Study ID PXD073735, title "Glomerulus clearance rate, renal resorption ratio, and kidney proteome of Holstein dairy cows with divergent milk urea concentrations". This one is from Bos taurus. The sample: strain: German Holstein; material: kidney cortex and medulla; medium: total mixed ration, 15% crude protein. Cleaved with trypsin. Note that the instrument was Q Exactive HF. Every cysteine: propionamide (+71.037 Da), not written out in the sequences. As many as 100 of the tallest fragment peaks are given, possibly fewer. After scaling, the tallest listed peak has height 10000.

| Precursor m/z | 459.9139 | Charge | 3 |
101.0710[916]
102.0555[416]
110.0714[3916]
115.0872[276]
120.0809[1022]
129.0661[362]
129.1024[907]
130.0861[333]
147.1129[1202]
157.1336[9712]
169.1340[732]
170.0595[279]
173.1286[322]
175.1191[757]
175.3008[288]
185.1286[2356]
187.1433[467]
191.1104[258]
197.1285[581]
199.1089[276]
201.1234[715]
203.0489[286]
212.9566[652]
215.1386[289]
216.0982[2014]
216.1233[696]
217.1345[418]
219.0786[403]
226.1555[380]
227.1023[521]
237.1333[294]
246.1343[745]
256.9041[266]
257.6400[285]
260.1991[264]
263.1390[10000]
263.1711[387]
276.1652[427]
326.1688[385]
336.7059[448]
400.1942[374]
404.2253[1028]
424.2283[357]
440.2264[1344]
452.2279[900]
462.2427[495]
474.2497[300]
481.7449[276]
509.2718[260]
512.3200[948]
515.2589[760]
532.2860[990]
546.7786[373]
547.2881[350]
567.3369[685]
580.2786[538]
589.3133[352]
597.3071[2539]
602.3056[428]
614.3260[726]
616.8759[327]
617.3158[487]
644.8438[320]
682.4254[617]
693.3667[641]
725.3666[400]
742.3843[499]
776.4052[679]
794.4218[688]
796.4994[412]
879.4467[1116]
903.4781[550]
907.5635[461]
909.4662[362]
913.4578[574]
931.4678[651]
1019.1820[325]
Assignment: ALTNVHQLTHPF
Confidence: almost certain
Calculated monoisotopic mass: 1376.7201 Da
Precursor error: -0.2 ppm
Matched intensity: 59%
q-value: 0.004
From protein: Low-density lipoprotein receptor-related protein 2 (LRP2, F1N6H1)
Protein's organism: Bos taurus
Observed mass: 1376.720 Da
Specificity: one end was not made by the enzyme
Interpreted peaks: y2 = 263.1390, y3 = 400.1942, y5 = 614.3260, y6 = 742.3843, y7 = 879.4467, y7++ = 440.2264, y9++ = 546.7786, y10++ = 597.3071, b2 = 185.1286, y6-NH3 = 725.3666, y11-H2O++ = 644.8438, a2 = 157.1336, internal LT-CO = 187.1433, internal LT-H2O = 197.1285, internal LT = 215.1386, internal TN = 216.0982, internal VH = 237.1333, internal TNVH = 452.2279, imm. Q = 101.0710, imm. H = 110.0714, imm. F = 120.0809